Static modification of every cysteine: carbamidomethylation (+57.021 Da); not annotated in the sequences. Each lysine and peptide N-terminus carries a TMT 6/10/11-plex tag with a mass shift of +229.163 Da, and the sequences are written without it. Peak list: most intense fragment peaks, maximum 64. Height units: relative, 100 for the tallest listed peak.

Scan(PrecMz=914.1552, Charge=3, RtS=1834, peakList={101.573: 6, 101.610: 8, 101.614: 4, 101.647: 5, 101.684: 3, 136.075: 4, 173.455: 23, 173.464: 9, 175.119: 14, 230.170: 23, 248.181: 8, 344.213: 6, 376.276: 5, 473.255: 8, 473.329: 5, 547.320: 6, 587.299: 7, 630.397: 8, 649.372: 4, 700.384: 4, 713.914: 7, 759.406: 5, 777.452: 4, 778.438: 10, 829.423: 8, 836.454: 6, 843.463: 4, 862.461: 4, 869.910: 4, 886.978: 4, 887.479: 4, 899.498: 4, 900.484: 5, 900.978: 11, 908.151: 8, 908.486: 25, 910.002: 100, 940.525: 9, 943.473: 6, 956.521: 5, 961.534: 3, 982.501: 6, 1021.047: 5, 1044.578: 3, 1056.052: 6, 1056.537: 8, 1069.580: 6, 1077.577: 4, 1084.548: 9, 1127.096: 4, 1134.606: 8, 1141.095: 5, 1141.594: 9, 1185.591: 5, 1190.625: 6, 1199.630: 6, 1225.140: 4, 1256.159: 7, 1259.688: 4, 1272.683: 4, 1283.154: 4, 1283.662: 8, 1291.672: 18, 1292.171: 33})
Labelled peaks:
908.486 p-NH3^3
230.170 intact tag
175.119 y1
900.978 b11^2
778.438 y11^2
1084.548 b14^2
1141.594 b15^2 iso1
940.525 y8
1134.606 y17^2
473.255 b2
1283.662 b18^2
630.397 y6
829.423 b5
908.151 p-H2O^3
1056.537 b7
713.914 y10^2
587.299 b3
1190.625 b16^2
344.213 b1
943.473 b6
1056.052 b13^2
836.454 b10^2
982.501 b12^2
1069.580 y9
956.521 y14^2
1021.047 y15^2
1141.095 b15^2
1185.591 b8
777.452 y7
899.498 y13^2
700.384 b4
1225.140 b17-H2O^2
1077.577 y16^2
136.075 imm. Y
Best match: NENLENLEEKEYFGIVSVR - 99%
Calculated mass: 2739.4485 Da | Mass error: -1.7 ppm | Matched intensity: 47% | Source protein: Glycoprotein integral membrane protein 1 (GINM1, Q9NU53) | Species: Homo sapiens

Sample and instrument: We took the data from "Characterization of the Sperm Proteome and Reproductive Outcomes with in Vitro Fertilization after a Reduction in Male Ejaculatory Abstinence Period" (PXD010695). The origin of the sample is Homo sapiens. Sample details: material: sperm from semen; clinical group: normal. Enzyme used for proteolysis: trypsin. MS2 spectra: HCD, acquired on Orbitrap Fusion.